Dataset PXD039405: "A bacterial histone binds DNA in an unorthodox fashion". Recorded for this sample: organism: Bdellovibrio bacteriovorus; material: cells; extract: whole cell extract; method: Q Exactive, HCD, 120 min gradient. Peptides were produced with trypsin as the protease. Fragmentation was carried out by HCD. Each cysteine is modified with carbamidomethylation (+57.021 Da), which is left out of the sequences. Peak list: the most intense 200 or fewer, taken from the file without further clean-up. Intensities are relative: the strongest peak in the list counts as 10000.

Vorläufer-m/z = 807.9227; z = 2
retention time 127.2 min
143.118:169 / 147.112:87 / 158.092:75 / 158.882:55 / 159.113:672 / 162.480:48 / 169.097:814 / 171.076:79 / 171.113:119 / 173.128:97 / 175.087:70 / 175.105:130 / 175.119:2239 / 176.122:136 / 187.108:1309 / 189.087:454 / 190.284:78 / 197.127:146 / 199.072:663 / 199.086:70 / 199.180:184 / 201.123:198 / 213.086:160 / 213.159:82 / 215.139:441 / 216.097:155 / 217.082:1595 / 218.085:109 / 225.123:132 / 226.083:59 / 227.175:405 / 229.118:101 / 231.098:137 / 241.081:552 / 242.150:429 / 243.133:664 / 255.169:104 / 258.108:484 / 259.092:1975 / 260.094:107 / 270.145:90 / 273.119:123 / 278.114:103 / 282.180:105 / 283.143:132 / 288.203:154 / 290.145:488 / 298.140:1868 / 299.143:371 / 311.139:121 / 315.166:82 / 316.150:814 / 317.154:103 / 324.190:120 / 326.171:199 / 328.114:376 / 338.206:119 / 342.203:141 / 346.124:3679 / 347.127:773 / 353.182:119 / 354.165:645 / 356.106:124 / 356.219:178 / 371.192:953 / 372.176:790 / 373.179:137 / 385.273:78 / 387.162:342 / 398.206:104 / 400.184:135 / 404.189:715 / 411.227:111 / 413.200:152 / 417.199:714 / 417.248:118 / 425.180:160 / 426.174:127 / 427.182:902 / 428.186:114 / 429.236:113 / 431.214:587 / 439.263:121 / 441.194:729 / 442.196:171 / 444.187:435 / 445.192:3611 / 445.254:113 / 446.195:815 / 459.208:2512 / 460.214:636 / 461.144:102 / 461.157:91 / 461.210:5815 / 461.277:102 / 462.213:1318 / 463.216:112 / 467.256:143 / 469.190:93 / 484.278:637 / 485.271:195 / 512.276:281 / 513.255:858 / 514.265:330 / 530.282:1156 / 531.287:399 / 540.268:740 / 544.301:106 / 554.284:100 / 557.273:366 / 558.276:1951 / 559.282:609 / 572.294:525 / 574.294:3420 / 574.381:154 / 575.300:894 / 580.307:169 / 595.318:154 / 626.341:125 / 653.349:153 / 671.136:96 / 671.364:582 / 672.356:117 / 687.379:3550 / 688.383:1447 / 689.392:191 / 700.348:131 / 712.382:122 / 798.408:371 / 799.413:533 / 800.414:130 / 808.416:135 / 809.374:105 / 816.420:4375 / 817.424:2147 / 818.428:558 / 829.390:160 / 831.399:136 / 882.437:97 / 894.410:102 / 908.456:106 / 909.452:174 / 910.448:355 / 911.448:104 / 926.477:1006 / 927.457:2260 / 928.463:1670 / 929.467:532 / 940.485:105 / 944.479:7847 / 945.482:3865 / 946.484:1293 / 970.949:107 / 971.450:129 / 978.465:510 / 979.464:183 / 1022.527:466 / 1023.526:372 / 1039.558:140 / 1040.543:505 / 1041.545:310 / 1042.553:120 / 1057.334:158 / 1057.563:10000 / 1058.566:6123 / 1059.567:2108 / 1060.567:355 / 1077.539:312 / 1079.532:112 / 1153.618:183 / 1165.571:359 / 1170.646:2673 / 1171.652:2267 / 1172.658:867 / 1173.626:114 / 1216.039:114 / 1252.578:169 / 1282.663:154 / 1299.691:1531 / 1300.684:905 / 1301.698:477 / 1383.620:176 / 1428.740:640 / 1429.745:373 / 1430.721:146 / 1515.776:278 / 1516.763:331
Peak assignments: int(IG-CO) at 143.118 | y1-NH3 at 158.092 | a2 at 159.113 | b2-H2O at 169.097 | int(IG) at 171.113 | y1 at 175.119 | y1 13C at 176.122 | b2 at 187.108 | int(SE-CO) at 189.087 | int(SE-H2O) at 199.072 | int(II-CO) at 199.180 | int(EI-CO) at 215.139 | int(SE) at 217.082 | int(SE) 13C at 218.085 | int(EI-H2O) at 225.123 | int(II) at 227.175 | int(EE-CO) at 231.098 | int(EE-H2O) at 241.081 | int(IQ) at 242.150 | int(EI) at 243.133 | int(QE) at 258.108 | int(EE) at 259.092 | int(EE) 13C at 260.094 | y2-NH3 at 273.119 | y2 at 290.145 | b3-H2O at 298.140 | b3-H2O 13C at 299.143 | b3 at 316.150 | b3 13C at 317.154 | int(SEE-H2O) at 328.114 | int(EII-H2O) at 338.206 | int(SEE) at 346.124 | int(SEE) 13C at 347.127 | int(IQE-H2O) at 353.182 | int(EEI-H2O) at 354.165 | int(EII) at 356.219 | int(IQE) at 371.192 | int(EEI) at 372.176 | int(EEI) 13C at 373.179 | y3-NH3 at 387.162 | int(IGND) at 400.184 | y3 at 404.189 | a4 at 417.199 | b4-H2O at 427.182 | b4-H2O 13C at 428.186 | y4-NH3 at 444.187 | b4 at 445.192 | b4 13C at 446.195 | int(SEEI) at 459.208 | int(SEEI) 13C at 460.214 | y4 at 461.210 | y4 13C at 462.213 | y4 13C2 at 463.216 | int(EIIQ) at 484.278 | a5 at 530.282 | a5 13C at 531.287 | b5-H2O at 540.268 | y5-NH3 at 557.273 | b5 at 558.276 | b5 13C at 559.282 | y5 at 574.294 | y5 13C at 575.300 | b6-H2O at 653.349 | b6 at 671.364 | y6 at 687.379 | y6 13C at 688.383 | y6 13C2 at 689.392 | y7-H2O at 798.408 | b7 at 799.413 | b7 13C at 800.414 | y7 at 816.420 | y7 13C at 817.424 | y7 13C2 at 818.428 | b8-H2O at 910.448 | b8-H2O 13C at 911.448 | y8-H2O at 926.477 | y8-NH3 at 927.457 | y8-NH3 13C at 928.463 | y8-NH3 13C2 at 929.467 | y8 at 944.479 | y8 13C at 945.482 | y8 13C2 at 946.484 | y9-H2O at 1039.558 | y9-NH3 at 1040.543 | y9-NH3 13C at 1041.545 | y9-NH3 13C2 at 1042.553 | y9 at 1057.563 | y9 13C at 1058.566 | y9 13C2 at 1059.567 | y9 13C3 at 1060.567 | y10-NH3 at 1153.618 | y10 at 1170.646 | y10 13C at 1171.652 | y10 13C2 at 1172.658 | y11-NH3 at 1282.663 | y11 at 1299.691 | y11 13C at 1300.684 | y11 13C2 at 1301.698 | y12 at 1428.740 | y12 13C at 1429.745 | y13 at 1515.776
Proposed peptide: VSEEIIQELIGNDR
Conf.: 0.99
Chemical formula: C68H115N19O26 | Calculated mass: 1613.8261 Da | Precursor mass error: +3.0 ppm | Explained intensity: 89% | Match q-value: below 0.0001 | Protein's organism: Bdellovibrio bacteriovorus | Precursor neutral mass: 1613.831 Da | Order taken from the database: none